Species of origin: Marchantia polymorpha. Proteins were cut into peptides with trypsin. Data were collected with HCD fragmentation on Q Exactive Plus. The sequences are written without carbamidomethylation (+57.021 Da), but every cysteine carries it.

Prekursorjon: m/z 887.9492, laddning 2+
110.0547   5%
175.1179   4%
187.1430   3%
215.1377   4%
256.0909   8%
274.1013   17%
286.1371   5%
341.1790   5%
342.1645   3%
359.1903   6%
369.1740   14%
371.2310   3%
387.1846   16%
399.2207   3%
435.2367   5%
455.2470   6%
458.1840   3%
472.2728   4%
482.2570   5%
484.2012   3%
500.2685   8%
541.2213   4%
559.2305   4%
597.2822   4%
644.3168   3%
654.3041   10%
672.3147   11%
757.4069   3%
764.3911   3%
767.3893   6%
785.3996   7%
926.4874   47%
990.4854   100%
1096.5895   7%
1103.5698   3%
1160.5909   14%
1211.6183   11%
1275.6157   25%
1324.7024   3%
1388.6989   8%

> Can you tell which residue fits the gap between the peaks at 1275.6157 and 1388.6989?
Here the gap is 113.0832, a match for leucine or isoleucine (L/I) with its residue mass of 113.0841.

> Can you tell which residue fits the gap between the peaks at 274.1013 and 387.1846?
Difference 113.0833, in line with leucine or isoleucine (L/I) (residue mass 113.0841).

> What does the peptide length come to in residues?
Residues: 16.

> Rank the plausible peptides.
GDTLIDGIPETLDM(+15.99)LR [0.99]

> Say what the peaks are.
990.4854 is y8, 926.4874 is y8-CH4SO, 1275.6157 is y11, 274.1013 is b3, 387.1846 is b4, 1160.5909 is y10, 369.1740 is b4-H2O, 1211.6183 is y11-CH4SO, 672.3147 is b7, 654.3041 is b7-H2O, 1388.6989 is y12, 256.0909 is b3-H2O, 500.2685 is b5, 1096.5895 is y10-CH4SO, 785.3996 is b8, 767.3893 is b8-H2O, 359.1903 is a4, 286.1371 is internal IDG, 435.2367 is y3, 482.2570 is b5-H2O, 215.1377 is internal TL, 175.1179 is y1, 472.2728 is a5, 597.2822 is b6-H2O, 757.4069 is a8, 1324.7024 is y12-CH4SO, 1103.5698 is y9, 764.3911 is y6, 644.3168 is a7, 187.1430 is internal TL-CO, 399.2207 is internal LIDG

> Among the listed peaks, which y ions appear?
y1, y3, y6, y8, y9, y10, y11 and y12.

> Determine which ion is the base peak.
The peak at m/z 990.4854 is the ion y8, which here means the last 8 residues (PETLDMLR), charge 1+.

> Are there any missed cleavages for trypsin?
Count: 0.